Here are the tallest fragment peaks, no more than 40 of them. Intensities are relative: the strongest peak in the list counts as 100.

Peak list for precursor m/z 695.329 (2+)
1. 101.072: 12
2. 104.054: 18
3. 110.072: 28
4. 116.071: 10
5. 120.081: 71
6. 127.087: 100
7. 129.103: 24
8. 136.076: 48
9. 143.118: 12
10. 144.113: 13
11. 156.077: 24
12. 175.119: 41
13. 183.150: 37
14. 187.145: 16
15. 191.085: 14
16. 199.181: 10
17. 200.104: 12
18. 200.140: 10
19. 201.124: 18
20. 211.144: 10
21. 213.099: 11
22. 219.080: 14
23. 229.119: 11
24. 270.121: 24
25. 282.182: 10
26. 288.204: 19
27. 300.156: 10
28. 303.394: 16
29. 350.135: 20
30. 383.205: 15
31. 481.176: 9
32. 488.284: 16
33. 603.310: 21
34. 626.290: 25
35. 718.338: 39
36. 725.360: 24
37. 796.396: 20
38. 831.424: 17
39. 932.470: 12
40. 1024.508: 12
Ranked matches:
1. MSFDLAVNELGGH - 99%
Modified residues: none; Molecular formula: C60H92N16O20S; Theoretical neutral mass: 1388.6395 Da; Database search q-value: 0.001; Protein match: Ornithine carbamoyltransferase (argF, Q6LZS1); Residues: 52-64; Species: Methanococcus maripaludis; Neutral mass: 1388.643 Da; Order not shown by the fragments: M1-S2, N8-E9
Peak identities:
1. 101.072: 12 (none)
2. 104.054: 18 (Imm-M)
3. 110.072: 28 (Imm-H)
4. 116.071: 10 (none)
5. 120.081: 71 (Imm-F)
6. 127.087: 100 (none)
7. 129.103: 24 (none)
8. 136.076: 48 (none)
9. 143.118: 12 (none)
10. 144.113: 13 (none)
11. 156.077: 24 (y1)
12. 175.119: 41 (none)
13. 183.150: 37 (none)
14. 187.145: 16 (none)
15. 191.085: 14 (a2)
16. 199.181: 10 (none)
17. 200.104: 12 (none)
18. 200.140: 10 (none)
19. 201.124: 18 (none)
20. 211.144: 10 (none)
21. 213.099: 11 (y2)
22. 219.080: 14 (b2)
23. 229.119: 11 (none)
24. 270.121: 24 (y3)
25. 282.182: 10 (none)
26. 288.204: 19 (none)
27. 300.156: 10 (int(DLA))
28. 303.394: 16 (none)
29. 350.135: 20 (int(SFD))
30. 383.205: 15 (y4)
31. 481.176: 9 (b4)
32. 488.284: 16 (none)
33. 603.310: 21 (none)
34. 626.290: 25 (y6)
35. 718.338: 39 (none)
36. 725.360: 24 (y7)
37. 796.396: 20 (y8)
38. 831.424: 17 (none)
39. 932.470: 12 (none)
40. 1024.508: 12 (y10)

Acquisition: The biological source of the sample is Methanococcus maripaludis. The sample: strain: JJ (DSM 2067); genome: CP026606; material: cells; medium: McSe medium. Proteins were cut into peptides with trypsin. Spectra were acquired by HCD fragmentation; the instrument was Q Exactive.